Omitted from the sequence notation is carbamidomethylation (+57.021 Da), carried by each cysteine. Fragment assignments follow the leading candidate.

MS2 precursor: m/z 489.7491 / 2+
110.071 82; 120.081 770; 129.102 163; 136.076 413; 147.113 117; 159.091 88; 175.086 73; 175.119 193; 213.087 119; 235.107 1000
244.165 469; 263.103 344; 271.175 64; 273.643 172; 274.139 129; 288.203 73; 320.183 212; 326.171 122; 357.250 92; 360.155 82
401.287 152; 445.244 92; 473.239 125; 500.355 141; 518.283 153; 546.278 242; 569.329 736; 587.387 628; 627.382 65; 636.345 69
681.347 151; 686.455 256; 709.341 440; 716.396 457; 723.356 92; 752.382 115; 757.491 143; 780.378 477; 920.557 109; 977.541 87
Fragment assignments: 147.113 y1+ +K, 244.165 y2+ +P, 357.250 y3+ +I, 569.329 y5+ +PD, 716.396 y6+ +F, 263.103 b2+ +DF, 129.102 y1-H2O+, 235.107 a2+, 213.087 int PD, 326.171 int PDI, 360.155 int FPD, 473.239 int FPDI, 120.081 immonium F
Sequence: DFFPDIPK (99%)
Modified residues: none | Calculated monoisotopic mass: 977.4858 Da | Explained intensity: 48% | Bonds covered: 5 of 7 | Residues whose order the peaks leave open: D1-F2, P4-D5

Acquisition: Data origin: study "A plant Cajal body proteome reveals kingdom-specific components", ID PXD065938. The sample comes from Nicotiana benthamiana. Experimental condition: material: leaf nuclear fractions and isolated Cajal bodies; extract: fluorescence-activated sorted nuclei and particles, crosslink reversed; method: label-free, Orbitrap Exploris 480, top20 HCD; pooled peak list. The protease here was trypsin. Charge deconvolution was applied to those fragments whose charge was readable.